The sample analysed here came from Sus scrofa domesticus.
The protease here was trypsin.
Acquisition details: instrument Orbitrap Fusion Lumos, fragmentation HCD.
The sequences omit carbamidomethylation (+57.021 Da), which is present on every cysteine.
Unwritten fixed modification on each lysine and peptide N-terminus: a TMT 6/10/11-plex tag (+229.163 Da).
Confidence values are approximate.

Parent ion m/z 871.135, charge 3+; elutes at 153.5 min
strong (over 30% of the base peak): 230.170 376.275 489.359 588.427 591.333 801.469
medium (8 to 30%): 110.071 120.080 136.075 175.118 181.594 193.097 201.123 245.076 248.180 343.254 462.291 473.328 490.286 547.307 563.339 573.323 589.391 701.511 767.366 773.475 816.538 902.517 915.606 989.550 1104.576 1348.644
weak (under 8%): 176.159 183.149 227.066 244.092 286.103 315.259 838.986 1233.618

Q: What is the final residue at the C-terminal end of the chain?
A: Lysine, K.

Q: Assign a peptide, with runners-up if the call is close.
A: PYTPITSDEDQGYVDLVIK
How sure: very strong
Other candidates: nothing close

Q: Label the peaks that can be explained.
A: 376.275 -> y1 | 489.359 -> y2 | 588.427 -> y3 | 701.511 -> y4 | 816.538 -> y5 | 915.606 -> y6 | 490.286 -> b2 | 591.333 -> b3 | 801.469 -> b5 | 902.517 -> b6 | 989.550 -> b7 | 1104.576 -> b8 | 1233.618 -> b9 | 1348.644 -> b10 | 573.323 -> b3-H2O | 462.291 -> a2 | 563.339 -> a3 | 773.475 -> a5 | 227.066 -> int. DE-H2O | 244.092 -> int. DQ | 245.076 -> int. DE | 136.075 -> Imm-Y | 230.170 -> intact tag

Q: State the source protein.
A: cytochrome-b5 reductase (A0A8D0WV32), residues 279 to 297 (other genes whose proteins hold it: 3).